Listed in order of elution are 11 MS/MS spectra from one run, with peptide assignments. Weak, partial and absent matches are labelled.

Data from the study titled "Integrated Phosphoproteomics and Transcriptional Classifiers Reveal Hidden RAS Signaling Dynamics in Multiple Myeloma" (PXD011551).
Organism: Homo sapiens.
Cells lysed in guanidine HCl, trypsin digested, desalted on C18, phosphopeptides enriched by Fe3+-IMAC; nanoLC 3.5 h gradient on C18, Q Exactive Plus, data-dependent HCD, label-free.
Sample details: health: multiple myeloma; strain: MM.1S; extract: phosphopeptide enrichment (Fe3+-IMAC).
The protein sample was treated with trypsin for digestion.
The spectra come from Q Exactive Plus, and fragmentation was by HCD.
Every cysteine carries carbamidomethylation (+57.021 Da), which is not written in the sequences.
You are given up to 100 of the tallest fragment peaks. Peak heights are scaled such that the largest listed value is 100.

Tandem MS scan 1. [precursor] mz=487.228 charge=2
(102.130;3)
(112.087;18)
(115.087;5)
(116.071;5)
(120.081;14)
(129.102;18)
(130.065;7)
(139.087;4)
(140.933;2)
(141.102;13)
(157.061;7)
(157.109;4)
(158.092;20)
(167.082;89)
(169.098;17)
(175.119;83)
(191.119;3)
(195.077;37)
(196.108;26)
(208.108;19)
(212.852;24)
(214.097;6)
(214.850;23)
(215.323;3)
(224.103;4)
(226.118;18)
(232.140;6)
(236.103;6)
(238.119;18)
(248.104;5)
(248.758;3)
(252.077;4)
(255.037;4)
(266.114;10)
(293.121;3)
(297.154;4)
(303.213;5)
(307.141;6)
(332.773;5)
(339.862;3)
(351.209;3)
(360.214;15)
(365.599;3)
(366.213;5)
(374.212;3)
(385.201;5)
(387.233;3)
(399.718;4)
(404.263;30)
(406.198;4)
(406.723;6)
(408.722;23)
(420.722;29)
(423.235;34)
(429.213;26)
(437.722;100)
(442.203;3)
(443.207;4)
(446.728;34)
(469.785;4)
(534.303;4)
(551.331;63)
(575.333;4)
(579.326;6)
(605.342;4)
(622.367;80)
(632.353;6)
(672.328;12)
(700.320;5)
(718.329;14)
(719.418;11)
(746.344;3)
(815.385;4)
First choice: SS(ph)PAFTKR (toss-up); S(ph)SPAFTKR (long shot)
Interpreted peaks for the first candidate:
112.09: imm. R-NH3
120.08: imm. F
157.06: b2-H3PO4
157.11: y1-H2O
158.09: y1-NH3
175.12: y1
255.04: b2
303.21: y2
351.21: y6-H2O^2
360.21: y6^2
387.23: y3-NH3
404.26: y3
534.30: y4-NH3
551.33: y4
605.34: y5-NH3
622.37: y5
719.42: y6

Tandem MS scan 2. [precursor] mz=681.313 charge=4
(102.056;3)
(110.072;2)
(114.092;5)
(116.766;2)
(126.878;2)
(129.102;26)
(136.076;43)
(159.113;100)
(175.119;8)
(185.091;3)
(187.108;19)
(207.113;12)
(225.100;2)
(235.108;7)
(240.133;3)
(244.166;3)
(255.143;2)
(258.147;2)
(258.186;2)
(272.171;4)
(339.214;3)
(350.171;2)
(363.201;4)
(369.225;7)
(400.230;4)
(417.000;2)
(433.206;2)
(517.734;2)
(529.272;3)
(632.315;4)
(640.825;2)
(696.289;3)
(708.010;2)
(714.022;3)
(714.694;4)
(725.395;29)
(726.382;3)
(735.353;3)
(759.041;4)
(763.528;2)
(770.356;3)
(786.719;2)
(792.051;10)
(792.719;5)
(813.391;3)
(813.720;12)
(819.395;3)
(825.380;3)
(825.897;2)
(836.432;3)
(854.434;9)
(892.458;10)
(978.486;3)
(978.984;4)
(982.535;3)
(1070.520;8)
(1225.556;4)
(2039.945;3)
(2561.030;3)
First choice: SVYATM(ox)GDHENRS(ph)PVKEPVEQPR (near certain)
Interpreted peaks:
102.06: imm. E
110.07: imm. H
136.08: imm. Y
159.11: a2
175.12: y1
187.11: b2
207.11: internal-YA-CO
235.11: internal-YA
255.14: y2-NH3
272.17: y2
350.17: b3
363.20: y6^2
400.23: y3
529.27: y4
725.40: y6
836.43: y7-H2O
854.43: y7
892.46: y15-H3PO4^2
978.49: y17-H3PO4^2
978.98: y17-H3PO4^2 M+1
982.54: y8

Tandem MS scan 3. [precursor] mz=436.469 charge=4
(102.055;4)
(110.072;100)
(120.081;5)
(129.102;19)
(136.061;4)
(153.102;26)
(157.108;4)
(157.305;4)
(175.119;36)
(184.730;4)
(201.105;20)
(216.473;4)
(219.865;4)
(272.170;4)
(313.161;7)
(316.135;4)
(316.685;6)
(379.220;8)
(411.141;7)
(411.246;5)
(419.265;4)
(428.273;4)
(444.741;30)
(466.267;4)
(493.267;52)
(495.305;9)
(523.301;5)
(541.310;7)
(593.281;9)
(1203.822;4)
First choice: SRS(ph)PLHPMSEIPRR (likely); S(ph)RSPLHPMSEIPRR (long shot)
Interpreted peaks for the first candidate:
102.06: imm. E
110.07: imm. H
157.11: y1-H2O
175.12: y1
313.16: b3-H3PO4
316.14: internal-PMS
379.22: y6^2
411.14: b3
411.25: y3-NH3
428.27: y3
444.74: y7^2
493.27: y8^2
523.30: b5-H3PO4

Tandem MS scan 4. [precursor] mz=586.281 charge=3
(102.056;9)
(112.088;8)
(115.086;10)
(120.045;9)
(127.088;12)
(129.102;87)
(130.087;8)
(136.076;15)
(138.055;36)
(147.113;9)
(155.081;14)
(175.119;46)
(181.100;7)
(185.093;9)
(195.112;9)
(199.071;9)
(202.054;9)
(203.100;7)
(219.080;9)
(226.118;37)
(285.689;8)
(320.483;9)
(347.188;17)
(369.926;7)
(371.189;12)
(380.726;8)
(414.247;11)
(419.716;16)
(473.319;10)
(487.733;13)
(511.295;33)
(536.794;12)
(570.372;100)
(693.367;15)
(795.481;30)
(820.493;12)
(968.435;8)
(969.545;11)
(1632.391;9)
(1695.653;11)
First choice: AM(ox)S(ph)TTSISSPQPGKLR (long shot); AM(ox)ST(ph)TSISSPQPGKLR (long shot); AM(ox)STTS(ph)ISSPQPGKLR (long shot); AM(ox)STT(ph)SISSPQPGKLR (long shot)
Interpreted peaks for the first candidate:
112.09: imm. R-NH3
155.08: b2-CH4SO
175.12: y1
219.08: b2
285.69: y5^2
473.32: y4
570.37: y5
795.48: y7
969.55: y9

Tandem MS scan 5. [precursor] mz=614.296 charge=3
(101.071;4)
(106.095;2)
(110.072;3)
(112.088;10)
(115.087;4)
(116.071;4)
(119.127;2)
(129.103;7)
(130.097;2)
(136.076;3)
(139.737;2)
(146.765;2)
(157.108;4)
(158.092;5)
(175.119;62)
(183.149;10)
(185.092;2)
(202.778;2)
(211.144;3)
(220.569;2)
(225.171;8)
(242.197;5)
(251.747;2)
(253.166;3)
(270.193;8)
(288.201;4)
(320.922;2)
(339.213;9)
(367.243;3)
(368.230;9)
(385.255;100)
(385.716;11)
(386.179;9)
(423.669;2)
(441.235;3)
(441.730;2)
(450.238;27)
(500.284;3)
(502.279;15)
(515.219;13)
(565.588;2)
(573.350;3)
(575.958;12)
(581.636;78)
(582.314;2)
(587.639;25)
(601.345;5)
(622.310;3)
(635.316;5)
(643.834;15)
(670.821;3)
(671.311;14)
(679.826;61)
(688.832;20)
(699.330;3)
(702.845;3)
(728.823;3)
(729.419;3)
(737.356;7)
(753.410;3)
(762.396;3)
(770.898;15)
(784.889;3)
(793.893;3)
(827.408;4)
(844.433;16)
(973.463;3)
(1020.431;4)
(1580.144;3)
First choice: RIS(ph)YVQDENRDPIR (near certain)
Interpreted peaks:
101.07: imm. Q
112.09: imm. R-NH3
136.08: imm. Y
157.11: y1-H2O
158.09: y1-NH3
175.12: y1
183.15: internal-PI-CO
211.14: internal-PI
242.20: a2
253.17: b2-NH3
270.19: b2
288.20: y2
339.21: b3-H3PO4
367.24: y3-H2O
368.23: y3-NH3
385.26: y3
385.72: y6^2
386.18: internal-NRD
441.24: y7-H2O^2
441.73: y7-NH3^2
450.24: y7^2
500.28: y4
502.28: b4-H3PO4
515.22: internal-DENR
581.64: p-H3PO4^3
601.35: b5-H3PO4
622.31: b10-H3PO4^2
679.83: b11-H3PO4^2
699.33: b5
702.85: y11^2
737.36: y12-H3PO4^2
784.89: b13-H3PO4^2
793.89: y13-H3PO4^2
844.43: b7-H3PO4
973.46: b8-H3PO4

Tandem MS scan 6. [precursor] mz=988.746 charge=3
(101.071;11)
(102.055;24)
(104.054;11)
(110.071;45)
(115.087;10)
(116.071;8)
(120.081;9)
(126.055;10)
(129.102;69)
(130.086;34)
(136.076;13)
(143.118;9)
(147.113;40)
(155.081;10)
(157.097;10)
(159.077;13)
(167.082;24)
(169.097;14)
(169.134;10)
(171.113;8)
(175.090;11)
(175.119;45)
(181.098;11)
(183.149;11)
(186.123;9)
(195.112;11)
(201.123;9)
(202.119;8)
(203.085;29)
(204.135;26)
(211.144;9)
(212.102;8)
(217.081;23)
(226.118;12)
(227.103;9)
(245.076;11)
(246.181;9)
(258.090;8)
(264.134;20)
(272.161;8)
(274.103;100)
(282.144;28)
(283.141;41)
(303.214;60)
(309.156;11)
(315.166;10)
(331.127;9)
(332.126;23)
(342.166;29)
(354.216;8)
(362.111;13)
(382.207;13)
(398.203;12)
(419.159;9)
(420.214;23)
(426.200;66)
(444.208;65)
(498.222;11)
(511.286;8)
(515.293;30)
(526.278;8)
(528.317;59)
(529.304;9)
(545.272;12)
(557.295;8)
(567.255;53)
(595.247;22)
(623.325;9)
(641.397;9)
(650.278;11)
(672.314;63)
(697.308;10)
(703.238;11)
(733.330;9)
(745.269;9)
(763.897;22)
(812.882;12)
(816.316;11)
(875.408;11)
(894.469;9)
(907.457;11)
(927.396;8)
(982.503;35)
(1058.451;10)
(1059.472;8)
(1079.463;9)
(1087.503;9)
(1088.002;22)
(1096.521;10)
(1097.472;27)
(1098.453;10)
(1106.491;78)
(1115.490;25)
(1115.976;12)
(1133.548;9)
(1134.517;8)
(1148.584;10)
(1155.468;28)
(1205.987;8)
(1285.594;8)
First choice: MAESPCS(ph)PSGQQPPSPPS(ph)PDELPANVK (likely); MAESPCSPS(ph)GQQPPSPPS(ph)PDELPANVK (long shot)
Interpreted peaks for the first candidate:
101.07: imm. Q
102.06: imm. E
104.05: imm. M
129.10: y1-H2O
130.09: y1-NH3
147.11: y1
175.09: a2
203.09: b2
246.18: y2
264.13: internal-PPS-H2O
282.14: internal-PPS
283.14: internal-PAN
332.13: b3
362.11: internal-PPS(ph)
382.21: internal-PANV
419.16: b4
511.29: y5-NH3
526.28: y10-H3PO4^2
528.32: y5
623.33: y12-H3PO4^2
641.40: y6
672.31: y12^2
745.27: b7-H3PO4
763.90: y15-H3PO4^2
812.88: y15^2
1148.58: y11-H3PO4

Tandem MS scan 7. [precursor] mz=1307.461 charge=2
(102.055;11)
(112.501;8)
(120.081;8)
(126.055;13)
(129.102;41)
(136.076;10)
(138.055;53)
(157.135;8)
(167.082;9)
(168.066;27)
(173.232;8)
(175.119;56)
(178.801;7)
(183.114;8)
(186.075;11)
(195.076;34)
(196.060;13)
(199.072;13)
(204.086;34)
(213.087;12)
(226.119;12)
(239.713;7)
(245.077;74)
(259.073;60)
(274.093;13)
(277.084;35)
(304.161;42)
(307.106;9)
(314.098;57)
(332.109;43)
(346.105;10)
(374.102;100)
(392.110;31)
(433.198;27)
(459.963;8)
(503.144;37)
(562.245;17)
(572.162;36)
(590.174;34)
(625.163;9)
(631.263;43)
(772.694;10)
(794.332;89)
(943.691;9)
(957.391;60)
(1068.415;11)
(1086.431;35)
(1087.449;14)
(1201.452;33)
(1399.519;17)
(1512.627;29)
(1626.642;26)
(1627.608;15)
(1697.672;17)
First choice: EM(ox)DESLANLS(ph)EDEYYS(ph)EEER (very likely); EM(ox)DES(ph)LANLSEDEYYS(ph)EEER (long shot)
Interpreted peaks for the first candidate:
102.06: a1
136.08: imm. Y
175.12: y1
213.09: b2-CH4SO
245.08: internal-DE
259.07: b2-H2O
277.08: b2
304.16: y2
314.10: internal-DES-H2O
332.11: internal-DES
374.10: b3-H2O
392.11: b3
433.20: y3
503.14: b4-H2O
562.25: y4
590.17: b5-H2O
631.26: y5-H3PO4
794.33: y6-H3PO4
957.39: y7-H3PO4
1086.43: y8-H3PO4
1201.45: y9-H3PO4

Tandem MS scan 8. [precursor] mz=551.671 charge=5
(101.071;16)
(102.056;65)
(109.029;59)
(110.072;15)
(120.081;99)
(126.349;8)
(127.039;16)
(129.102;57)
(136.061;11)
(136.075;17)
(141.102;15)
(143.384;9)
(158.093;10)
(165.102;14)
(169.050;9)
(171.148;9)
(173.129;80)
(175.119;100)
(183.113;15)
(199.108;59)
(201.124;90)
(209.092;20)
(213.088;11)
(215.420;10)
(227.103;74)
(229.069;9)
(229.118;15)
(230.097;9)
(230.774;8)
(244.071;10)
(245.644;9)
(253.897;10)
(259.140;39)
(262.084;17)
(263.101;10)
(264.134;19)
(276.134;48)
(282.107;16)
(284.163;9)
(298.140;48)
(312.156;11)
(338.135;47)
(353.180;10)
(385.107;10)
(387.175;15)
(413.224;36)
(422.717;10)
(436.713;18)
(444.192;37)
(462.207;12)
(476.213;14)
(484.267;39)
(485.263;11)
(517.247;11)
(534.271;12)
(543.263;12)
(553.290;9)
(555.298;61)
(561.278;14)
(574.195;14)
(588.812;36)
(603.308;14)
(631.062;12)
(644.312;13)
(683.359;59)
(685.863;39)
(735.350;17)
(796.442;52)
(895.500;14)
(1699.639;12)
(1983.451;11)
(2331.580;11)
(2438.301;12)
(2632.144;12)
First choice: TVTCVTVVEPEAPPS(ph)PDVLQAATHR (near certain)
Interpreted peaks:
101.07: imm. Q
102.06: imm. E
110.07: imm. H
158.09: y1-NH3
173.13: a2
175.12: y1
183.11: b2-H2O
201.12: b2
284.16: b3-H2O
298.14: internal-PEA
312.16: internal-PDV
413.22: y3
444.19: b4-H2O
462.21: b4
484.27: y4
543.26: b5-H2O
555.30: y5
561.28: b5
574.20: internal-PPS(ph)PD
588.81: y11-H3PO4^2
644.31: b6-H2O
683.36: y6
685.86: y13-H3PO4^2
796.44: y7
895.50: y8

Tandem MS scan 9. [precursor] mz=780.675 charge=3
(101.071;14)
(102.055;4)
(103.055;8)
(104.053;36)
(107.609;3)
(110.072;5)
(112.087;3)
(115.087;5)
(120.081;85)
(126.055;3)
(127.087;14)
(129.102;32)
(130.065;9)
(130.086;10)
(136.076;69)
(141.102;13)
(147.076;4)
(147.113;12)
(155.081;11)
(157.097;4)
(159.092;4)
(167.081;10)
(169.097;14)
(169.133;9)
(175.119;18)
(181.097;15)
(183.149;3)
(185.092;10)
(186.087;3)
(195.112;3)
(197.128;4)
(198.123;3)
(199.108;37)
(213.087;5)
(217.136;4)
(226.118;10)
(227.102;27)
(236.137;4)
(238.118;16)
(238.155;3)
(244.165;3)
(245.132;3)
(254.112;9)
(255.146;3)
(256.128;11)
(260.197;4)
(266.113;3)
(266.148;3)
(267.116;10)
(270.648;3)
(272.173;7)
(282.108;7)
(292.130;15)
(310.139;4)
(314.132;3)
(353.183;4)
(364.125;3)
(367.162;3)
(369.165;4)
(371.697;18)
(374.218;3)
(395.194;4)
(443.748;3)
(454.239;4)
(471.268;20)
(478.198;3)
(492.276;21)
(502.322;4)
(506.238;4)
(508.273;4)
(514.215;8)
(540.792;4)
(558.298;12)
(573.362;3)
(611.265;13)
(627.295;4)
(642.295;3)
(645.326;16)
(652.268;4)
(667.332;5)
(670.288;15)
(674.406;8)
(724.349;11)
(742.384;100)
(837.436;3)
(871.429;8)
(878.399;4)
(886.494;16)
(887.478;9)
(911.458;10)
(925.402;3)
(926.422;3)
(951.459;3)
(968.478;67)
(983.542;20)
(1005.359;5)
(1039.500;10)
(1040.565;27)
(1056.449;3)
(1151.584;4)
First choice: SAMDS(ph)PVPASMFAPEPSSPGAAR (likely); S(ph)AMDSPVPASMFAPEPSSPGAAR (long shot)
Interpreted peaks for the first candidate:
102.06: imm. E
104.05: imm. M
112.09: imm. R-NH3
120.08: imm. F
175.12: y1
226.12: internal-PGA
236.14: y5^2
238.12: internal-PAS-H2O
256.13: internal-PAS
270.65: y6-H2O^2
314.13: internal-EPS
364.13: internal-S(ph)PV
371.70: y8^2
374.22: y4
395.19: internal-APEP
454.24: y5-NH3
471.27: y5
558.30: y6
645.33: y7
670.29: b7-H3PO4
742.38: y8
871.43: y9
925.40: b10-H3PO4
951.46: y10-NH3
968.48: y10
1005.36: b10-H2O
1039.50: y11
1056.45: b11-H3PO4

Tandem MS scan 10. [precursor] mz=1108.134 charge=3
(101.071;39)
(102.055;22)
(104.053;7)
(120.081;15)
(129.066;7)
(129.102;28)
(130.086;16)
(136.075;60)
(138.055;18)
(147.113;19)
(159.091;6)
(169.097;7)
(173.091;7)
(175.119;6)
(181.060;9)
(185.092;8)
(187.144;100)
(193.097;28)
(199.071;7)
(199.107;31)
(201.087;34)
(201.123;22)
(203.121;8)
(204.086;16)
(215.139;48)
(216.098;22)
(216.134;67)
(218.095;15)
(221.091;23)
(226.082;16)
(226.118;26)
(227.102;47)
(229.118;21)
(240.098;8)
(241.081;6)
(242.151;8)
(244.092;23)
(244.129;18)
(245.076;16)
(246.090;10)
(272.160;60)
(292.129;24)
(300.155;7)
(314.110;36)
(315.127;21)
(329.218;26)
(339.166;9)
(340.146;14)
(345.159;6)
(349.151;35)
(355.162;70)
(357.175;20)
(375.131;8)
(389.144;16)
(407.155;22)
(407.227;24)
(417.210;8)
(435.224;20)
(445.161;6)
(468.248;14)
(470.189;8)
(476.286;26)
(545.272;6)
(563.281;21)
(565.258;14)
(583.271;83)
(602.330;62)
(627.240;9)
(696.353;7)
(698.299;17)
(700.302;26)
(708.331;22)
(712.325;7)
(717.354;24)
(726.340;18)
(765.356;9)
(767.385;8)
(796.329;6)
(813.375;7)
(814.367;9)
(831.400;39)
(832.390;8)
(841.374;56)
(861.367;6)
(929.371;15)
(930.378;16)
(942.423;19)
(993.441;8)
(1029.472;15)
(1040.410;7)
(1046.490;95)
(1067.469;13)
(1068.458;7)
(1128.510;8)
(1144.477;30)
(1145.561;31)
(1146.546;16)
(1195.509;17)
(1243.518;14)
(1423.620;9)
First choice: TLGYQYDPEQLDLAENMVSQNDGS(ph)FIS(ph)K (very likely); TLGYQYDPEQLDLAENMVS(ph)QNDGSFIS(ph)K (long shot)
Interpreted peaks for the first candidate:
101.07: imm. Q
102.06: imm. E
104.05: imm. M
120.08: imm. F
129.10: y1-H2O
130.09: y1-NH3
136.08: imm. Y
147.11: y1
187.14: a2
215.14: b2
216.13: y2-H3PO4
272.16: b3
300.16: internal-DLA
314.11: y2
315.13: internal-AEN
329.22: y3-H3PO4
345.16: internal-NMV
349.15: internal-GYQ
355.16: internal-PEQ
357.18: internal-QLD
375.13: internal-ENM
407.16: internal-QYD
407.23: a4
417.21: b4-H2O
435.22: b4
468.25: internal-PEQL
470.19: internal-DPEQ
476.29: y4-H3PO4
545.27: b5-H2O
563.28: b5
583.27: internal-PEQLD
696.35: internal-PEQLDL
700.30: y6-H3PO4
708.33: b6-H2O
726.34: b6
813.38: a7
841.37: b7
929.37: y8-H3PO4
930.38: y8-H3PO4 M+1
1067.47: b9
1144.48: y10-H3PO4
1423.62: b12

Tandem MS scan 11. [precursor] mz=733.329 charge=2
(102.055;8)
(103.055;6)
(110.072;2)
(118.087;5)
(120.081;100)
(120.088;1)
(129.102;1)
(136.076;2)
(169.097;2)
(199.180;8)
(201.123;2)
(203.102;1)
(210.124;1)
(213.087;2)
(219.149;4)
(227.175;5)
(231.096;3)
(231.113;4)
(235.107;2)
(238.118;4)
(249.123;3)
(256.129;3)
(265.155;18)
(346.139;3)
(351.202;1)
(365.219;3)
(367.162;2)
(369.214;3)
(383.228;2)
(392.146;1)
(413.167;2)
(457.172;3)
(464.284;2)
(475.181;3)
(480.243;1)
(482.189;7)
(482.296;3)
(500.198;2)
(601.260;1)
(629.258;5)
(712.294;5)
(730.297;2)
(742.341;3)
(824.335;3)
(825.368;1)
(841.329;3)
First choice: LISS(ph)VEDFTEFV (toss-up); LIS(ph)SVEDFTEFV (long shot); LISSVEDFT(ph)EFV (long shot)
Interpreted peaks for the first candidate:
102.06: imm. E
118.09: y1
120.08: imm. F
199.18: a2
201.12: internal-IS
203.10: internal-TE-CO
213.09: internal-TE-H2O
227.18: b2
231.10: internal-TE
231.11: internal-FT-H2O
249.12: internal-FT
265.16: y2
383.23: b4-H3PO4
392.15: internal-EDF
482.30: b5-H3PO4
824.34: b7